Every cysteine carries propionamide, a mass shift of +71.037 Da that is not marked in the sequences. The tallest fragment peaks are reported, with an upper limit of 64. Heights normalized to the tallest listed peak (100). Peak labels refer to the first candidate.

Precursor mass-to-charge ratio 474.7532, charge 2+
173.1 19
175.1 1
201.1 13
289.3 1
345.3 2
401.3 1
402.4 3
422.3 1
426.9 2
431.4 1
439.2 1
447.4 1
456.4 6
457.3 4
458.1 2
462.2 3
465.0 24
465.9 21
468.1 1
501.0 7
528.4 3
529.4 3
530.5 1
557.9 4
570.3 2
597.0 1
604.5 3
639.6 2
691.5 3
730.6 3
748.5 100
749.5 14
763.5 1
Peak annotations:
289.3  y3
402.4  y4
604.5  y6
691.5  y7
748.5  y8
201.1  b2
730.6  y8-H2O
749.5  y8 M+1
Possible sequences:
1. SIGSDSIAAK | 99%
Calculated mass: 947.4924 Da; Share of listed intensity explained: 55%; Bonds covered: 5 of 9; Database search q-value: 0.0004; Order taken from the database: S1-I2, D5-S6, A8-K10

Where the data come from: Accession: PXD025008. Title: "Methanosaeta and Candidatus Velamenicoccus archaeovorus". Experimental condition: run type: fraction series; organism: Methanosaeta and Candidatus Velamenicoccus archaeovorus (enrichment culture); material: cells; medium: methanogenic medium with limonene as carbon source; extract: 10 000 S pellet (10kS cells); fraction: gel slice 02. Proteolysis was carried out with trypsin. Fragmentation was carried out by CID, with LTQ Orbitrap Velos as the instrument. Fragment masses are of low resolution, good to about 0.5 m/z.